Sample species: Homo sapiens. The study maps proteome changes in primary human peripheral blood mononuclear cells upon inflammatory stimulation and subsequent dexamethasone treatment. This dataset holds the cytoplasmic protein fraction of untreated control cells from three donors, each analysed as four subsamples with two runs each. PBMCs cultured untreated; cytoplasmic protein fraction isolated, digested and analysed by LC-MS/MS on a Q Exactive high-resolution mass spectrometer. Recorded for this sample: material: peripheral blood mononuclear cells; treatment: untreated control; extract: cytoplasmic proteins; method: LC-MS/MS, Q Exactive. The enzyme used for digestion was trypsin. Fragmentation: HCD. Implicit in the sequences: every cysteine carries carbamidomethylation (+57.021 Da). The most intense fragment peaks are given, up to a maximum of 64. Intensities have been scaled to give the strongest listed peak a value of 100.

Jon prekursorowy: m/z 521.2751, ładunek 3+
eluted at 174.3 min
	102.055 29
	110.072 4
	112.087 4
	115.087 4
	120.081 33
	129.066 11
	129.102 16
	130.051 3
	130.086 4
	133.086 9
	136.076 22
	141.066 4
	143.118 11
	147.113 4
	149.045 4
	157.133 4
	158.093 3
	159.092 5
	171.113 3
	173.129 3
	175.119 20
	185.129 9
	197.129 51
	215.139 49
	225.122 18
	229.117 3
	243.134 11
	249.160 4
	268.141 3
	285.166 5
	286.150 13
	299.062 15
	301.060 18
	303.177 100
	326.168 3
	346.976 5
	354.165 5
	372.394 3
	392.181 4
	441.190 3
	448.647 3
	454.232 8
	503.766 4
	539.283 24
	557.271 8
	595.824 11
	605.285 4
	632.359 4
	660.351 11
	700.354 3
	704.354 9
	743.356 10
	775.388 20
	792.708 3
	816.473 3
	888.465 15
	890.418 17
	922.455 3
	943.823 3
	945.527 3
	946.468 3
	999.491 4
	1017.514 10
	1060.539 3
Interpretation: ELELAVFWRDQR
Confidence in the match: 99%
Chemical formula: C71H108N20O20
Calculated monoisotopic mass: 1560.8049 Da
Share of listed intensity explained: 59%
Backbone bonds with an ion: 7 of 11
Protein: Serine/threonine-protein kinase N1 (PKN1, Q16512)
Location: 428-439
Order not shown by the fragments: E1-L2, F7-D10
Peak labels:
  102.06 a1
  112.09 imm(R-NH3)
  120.08 imm(F)
  143.12 int. AV-CO
  157.13 int. LA-CO
  158.09 y1-NH3
  159.09 imm(W)
  171.11 int. AV
  175.12 y1
  185.13 int. LA
  215.14 a2
  225.12 b2-H2O
  243.13 b2
  285.17 y2-H2O
  286.15 y2-NH3
  303.18 y2
  354.17 b3-H2O
  454.23 y6(2+)
  503.77 y7(2+)
  539.28 y8(2+)
  595.82 y9(2+)
  605.29 int. FWRD
  660.35 y10(2+)
  743.36 y5-NH3
  890.42 y6-NH3
  1060.54 y8-NH3